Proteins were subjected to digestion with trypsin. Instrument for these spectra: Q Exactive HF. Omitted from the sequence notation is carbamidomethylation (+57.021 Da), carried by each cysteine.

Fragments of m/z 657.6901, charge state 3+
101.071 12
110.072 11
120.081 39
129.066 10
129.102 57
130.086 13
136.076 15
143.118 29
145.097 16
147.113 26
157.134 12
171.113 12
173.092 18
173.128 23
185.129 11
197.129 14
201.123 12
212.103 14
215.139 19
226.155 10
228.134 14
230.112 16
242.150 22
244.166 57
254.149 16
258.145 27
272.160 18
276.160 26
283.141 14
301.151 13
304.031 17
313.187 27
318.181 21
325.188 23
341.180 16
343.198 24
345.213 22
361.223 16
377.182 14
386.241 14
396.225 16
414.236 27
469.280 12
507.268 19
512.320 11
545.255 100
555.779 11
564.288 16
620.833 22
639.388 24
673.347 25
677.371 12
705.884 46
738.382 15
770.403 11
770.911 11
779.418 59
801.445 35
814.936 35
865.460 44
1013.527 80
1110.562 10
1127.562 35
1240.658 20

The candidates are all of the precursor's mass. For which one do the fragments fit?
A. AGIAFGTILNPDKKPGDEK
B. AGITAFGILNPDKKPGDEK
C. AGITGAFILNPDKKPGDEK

Option: B; peptide: AGITAFGILNPDKKPGDEK. Counting the matched b and y ions gives 16 for A, 19 for B and 17 for C.

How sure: 0.99
Peak assignments: 147.11 is y1, 545.26 is y5, 673.35 is y6, 801.45 is y7, 1013.53 is y9, 507.27 is y9++, 1127.56 is y10, 564.29 is y10++, 1240.66 is y11, 620.83 is y11++, 677.37 is y12++, 705.88 is y13++, 779.42 is y14++, 814.94 is y15++, 865.46 is y16++, 129.07 is b2, 242.15 is b3, 343.20 is b4, 414.24 is b5, 129.10 is y1-H2O, 130.09 is y1-NH3, 258.15 is y2-H2O, 555.78 is y10-NH3++, 770.91 is y14-NH3++, 325.19 is b4-H2O, 396.23 is b5-H2O, 101.07 is a2, 386.24 is a5, 143.12 is int(GI-CO), 145.10 is int(TA-CO), 171.11 is int(GI), 173.09 is int(TA), 197.13 is int(IT-H2O), 212.10 is int(NP), 215.14 is int(IT), 226.16 is int(KP), 228.13 is int(LN), 254.15 is int(GIT-H2O), 272.16 is int(GIT), 318.18 is int(FGI), 341.18 is int(PDK), 377.18 is int(TAFG), 469.28 is int(PDKK), 120.08 is immonium F